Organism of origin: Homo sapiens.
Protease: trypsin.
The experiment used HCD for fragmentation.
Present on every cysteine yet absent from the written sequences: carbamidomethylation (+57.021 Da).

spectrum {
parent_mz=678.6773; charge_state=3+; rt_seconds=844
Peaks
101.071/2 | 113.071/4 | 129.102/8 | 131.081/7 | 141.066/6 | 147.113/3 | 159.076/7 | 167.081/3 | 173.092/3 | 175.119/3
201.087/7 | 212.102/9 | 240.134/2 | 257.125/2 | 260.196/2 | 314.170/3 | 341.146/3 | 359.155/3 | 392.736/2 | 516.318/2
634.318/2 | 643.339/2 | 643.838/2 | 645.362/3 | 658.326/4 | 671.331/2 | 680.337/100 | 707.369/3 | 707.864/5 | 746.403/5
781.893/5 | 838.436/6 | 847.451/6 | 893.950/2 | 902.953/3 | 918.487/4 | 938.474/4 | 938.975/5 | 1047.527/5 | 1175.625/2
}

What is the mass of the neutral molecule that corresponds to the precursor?
The expression (m/z − 1.00728) × 3 evaluates to 2033.010 Da.

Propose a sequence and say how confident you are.
  GTAELMQQKEATTEQQLK, probability 99%

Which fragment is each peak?
101.071: immonium Q | 129.102: y1-H2O | 131.081: a2 | 141.066: b2-H2O | 147.113: y1 | 159.076: b2 | 212.102: b3-H2O | 260.196: y2 | 314.170: internal AEL | 341.146: b4-H2O | 359.155: b4 | 516.318: y4 | 643.339: y11-H2O 2+ | 643.838: y11-H2O 2+ M+1 | 645.362: y5 | 707.369: y12-H2O 2+ | 707.864: y12-NH3 2+ | 746.403: y6 | 781.893: y13 2+ | 838.436: y14 2+ | 847.451: y7 | 893.950: y15-H2O 2+ | 902.953: y15 2+ | 918.487: y8 | 938.474: y16 2+ | 938.975: y16 2+ M+1 | 1047.527: y9 | 1175.625: y10

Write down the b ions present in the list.
b2 and b4.

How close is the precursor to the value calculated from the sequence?
Theoretical m/z = 678.6772, thus error = +0.1 ppm.

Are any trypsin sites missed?
1 skipped, after K9.